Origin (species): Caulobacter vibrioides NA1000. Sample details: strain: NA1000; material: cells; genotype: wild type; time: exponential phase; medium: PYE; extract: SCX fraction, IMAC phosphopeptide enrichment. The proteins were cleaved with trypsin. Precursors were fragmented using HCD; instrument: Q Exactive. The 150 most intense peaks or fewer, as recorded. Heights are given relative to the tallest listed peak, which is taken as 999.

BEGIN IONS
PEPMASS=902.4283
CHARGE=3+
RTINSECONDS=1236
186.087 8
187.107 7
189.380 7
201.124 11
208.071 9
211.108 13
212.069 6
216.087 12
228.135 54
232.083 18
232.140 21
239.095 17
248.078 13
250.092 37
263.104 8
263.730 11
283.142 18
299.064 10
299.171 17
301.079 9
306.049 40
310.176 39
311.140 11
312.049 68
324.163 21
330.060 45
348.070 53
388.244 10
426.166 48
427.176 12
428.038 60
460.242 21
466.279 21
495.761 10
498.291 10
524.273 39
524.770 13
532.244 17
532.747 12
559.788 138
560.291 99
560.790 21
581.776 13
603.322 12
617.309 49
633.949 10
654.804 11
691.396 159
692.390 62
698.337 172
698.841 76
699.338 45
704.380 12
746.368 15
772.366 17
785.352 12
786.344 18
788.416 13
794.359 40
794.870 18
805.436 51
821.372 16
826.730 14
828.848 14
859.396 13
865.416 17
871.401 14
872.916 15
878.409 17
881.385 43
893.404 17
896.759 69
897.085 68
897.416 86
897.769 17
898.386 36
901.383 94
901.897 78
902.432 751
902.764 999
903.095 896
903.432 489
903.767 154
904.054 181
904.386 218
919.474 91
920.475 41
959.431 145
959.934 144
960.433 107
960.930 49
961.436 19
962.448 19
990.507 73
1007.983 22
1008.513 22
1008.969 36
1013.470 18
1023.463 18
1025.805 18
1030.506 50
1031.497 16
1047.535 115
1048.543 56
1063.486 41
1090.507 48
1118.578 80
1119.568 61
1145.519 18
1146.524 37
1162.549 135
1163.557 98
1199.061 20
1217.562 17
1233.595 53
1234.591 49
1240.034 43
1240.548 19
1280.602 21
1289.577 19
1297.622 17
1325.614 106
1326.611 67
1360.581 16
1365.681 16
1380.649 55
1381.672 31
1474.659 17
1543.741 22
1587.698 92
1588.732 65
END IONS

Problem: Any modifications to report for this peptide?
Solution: No, none.

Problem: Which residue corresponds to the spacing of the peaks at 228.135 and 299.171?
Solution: The step is 71.036; alanine (A) has residue mass 71.037 and matches it.

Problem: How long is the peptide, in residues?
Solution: Its length is 23 residues.

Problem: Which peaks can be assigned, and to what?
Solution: 186.087 is int(NA), 201.124 is int(TV), 211.108 is b2-NH3, 228.135 is b2, 263.104 is int(FD), 283.142 is int(YF-CO), 299.171 is b3, 310.176 is y2, 311.140 is int(YF), 426.166 is int(YFD), 460.242 is y7 2+, 466.279 is y3, 495.761 is y8 2+, 524.273 is y9 2+, 524.770 is y9 2+ M+1, 532.244 is b9 2+, 532.747 is b9 2+ M+1, 559.788 is y10 2+, 560.291 is y10 2+ M+1, 560.790 is y10 2+ M+2, 581.776 is b10 2+, 617.309 is y11 2+, 654.804 is b11-NH3 2+, 691.396 is y5, 772.366 is y13 2+, 785.352 is b13-H2O 2+, 788.416 is y6-NH3, 794.359 is b13 2+, 805.436 is y6, 821.372 is b14-NH3 2+, 896.759 is prec-NH3 3+, 897.085 is prec-NH3 3+ M+1, 897.416 is prec-NH3 3+ M+2, 902.432 is prec 3+, 902.764 is prec 3+ M+1, 903.095 is prec 3+ M+2, 903.432 is prec 3+ M+3, 919.474 is y7, 920.475 is y7 M+1, 990.507 is y8, 1007.983 is y17 2+, 1030.506 is y9-NH3, 1047.535 is y9, 1048.543 is y9 M+1, 1063.486 is b9, 1118.578 is y10, 1145.519 is b10-NH3, 1162.549 is b10, 1163.557 is b10 M+1, 1233.595 is y11, 1234.591 is y11 M+1, 1297.622 is a11, 1325.614 is b11, 1326.611 is b11 M+1, 1380.649 is y12, 1543.741 is y13, 1587.698 is b13

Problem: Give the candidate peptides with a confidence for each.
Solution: LNANYDRDTVYFDAGANNPQRYK (prob. 0.99)

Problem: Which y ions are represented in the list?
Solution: y2, y3, y5, y6, y7, y8, y9, y10, y11, y12, y13 and y17.

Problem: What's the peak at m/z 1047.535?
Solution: What appears at m/z 1047.535 is y9, namely the last 9 residues (GANNPQRYK), charge 1+.